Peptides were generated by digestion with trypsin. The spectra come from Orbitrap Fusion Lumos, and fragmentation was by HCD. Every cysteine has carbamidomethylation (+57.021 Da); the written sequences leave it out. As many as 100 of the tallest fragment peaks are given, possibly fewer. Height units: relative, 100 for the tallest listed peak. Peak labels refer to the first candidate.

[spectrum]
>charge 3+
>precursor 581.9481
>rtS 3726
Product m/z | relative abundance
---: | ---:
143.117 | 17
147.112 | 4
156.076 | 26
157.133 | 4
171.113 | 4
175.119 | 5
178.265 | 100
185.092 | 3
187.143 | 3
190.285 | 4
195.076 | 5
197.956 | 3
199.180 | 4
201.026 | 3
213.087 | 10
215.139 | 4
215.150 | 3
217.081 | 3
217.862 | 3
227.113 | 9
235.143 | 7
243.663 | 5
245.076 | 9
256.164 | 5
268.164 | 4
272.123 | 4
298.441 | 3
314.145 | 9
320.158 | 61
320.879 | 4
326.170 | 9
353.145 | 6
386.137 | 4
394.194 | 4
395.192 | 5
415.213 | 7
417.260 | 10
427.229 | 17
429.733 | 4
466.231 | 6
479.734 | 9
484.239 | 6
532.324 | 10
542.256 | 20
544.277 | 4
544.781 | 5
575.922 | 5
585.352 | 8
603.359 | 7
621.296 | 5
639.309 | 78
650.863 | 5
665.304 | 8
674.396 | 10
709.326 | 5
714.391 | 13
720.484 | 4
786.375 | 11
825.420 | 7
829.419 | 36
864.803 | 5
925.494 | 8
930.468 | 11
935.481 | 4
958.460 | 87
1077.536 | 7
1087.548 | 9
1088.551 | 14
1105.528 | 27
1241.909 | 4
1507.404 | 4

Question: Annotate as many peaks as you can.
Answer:
* 156.076 = y1 +H
* 227.113 = y2 +A
* 314.145 = y3 +S
* 427.229 = y4 +L
* 542.256 = y5 +D
* 639.309 = y6 +P
* 320.158 = y6^2
* 786.375 = y7 +F
* 417.260 = b3 +LRF
* 585.352 = b5 +PA
* 714.391 = b6 +E
* 829.419 = b7 +D
* 415.213 = b7^2
* 958.460 = b8 +E
* 479.734 = b8^2
* 1105.528 = b9 +F
* 621.296 = y6-H2O
* 930.468 = a8
* 1077.536 = a9
* 185.092 = internal PD-CO
* 213.087 = internal PD
* 217.081 = internal ED-CO
* 245.076 = internal ED
* 326.170 = internal PDL
* 484.239 = internal PDLSA

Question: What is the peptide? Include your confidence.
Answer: LRFPAEDEFPDLSAH
Est. probability: 0.99
Also possible: none

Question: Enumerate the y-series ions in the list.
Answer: y1, y2, y3, y4, y5, y6 and y7.

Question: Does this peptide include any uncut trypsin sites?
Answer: Missed cleavage count: 1; located after R2.